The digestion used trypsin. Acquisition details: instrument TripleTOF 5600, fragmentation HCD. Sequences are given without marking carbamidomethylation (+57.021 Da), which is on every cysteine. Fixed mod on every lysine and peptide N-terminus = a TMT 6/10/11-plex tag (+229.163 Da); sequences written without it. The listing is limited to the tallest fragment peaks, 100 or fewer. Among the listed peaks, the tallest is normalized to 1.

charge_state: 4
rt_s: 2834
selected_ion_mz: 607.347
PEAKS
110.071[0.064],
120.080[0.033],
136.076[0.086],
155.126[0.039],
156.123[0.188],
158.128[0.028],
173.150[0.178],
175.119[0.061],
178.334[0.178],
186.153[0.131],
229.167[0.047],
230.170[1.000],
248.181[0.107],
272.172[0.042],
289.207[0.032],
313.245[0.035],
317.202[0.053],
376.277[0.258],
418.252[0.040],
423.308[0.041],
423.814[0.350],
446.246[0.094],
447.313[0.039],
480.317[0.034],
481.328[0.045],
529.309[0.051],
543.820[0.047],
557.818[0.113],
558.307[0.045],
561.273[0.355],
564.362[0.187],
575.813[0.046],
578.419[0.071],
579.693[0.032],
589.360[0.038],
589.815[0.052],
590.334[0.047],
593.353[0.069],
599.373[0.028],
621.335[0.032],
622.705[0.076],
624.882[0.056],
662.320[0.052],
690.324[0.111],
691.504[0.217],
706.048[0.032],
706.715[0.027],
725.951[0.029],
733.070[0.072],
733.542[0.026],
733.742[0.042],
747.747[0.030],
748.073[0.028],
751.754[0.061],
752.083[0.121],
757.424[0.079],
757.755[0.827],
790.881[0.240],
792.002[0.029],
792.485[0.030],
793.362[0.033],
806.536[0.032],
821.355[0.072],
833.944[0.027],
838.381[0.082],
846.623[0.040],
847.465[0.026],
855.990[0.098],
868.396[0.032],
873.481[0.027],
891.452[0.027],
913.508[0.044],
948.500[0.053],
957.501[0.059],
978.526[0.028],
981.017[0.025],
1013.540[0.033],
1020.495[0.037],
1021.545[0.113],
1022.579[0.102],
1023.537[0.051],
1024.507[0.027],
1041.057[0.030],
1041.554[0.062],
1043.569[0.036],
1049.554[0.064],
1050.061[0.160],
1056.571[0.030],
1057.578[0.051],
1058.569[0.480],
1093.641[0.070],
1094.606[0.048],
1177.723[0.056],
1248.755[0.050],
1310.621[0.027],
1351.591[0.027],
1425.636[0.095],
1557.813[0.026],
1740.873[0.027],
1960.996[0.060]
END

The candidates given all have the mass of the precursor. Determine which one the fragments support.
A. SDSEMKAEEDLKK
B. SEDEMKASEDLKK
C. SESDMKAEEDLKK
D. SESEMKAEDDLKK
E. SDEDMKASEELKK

It's B: SEDEMKASEDLKK. Matched b and y ions per candidate: 7 for A, 18 for B, 8 for C, 11 for D and 8 for E.

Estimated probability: 99%
Fragment annotation:
376.28  y1
733.54  y2
846.62  y3
423.81  y3(2+)
481.33  y4(2+)
1177.72  y6
589.36  y6(2+)
1248.76  y7
624.88  y7(2+)
579.69  y9(3+)
622.71  y10(3+)
317.20  b1
446.25  b2
561.27  b3
690.32  b4
821.36  b5
589.82  b6(2+)
790.88  b10(2+)
289.21  a1
418.25  a2
662.32  a4
793.36  a5
230.17  whole tag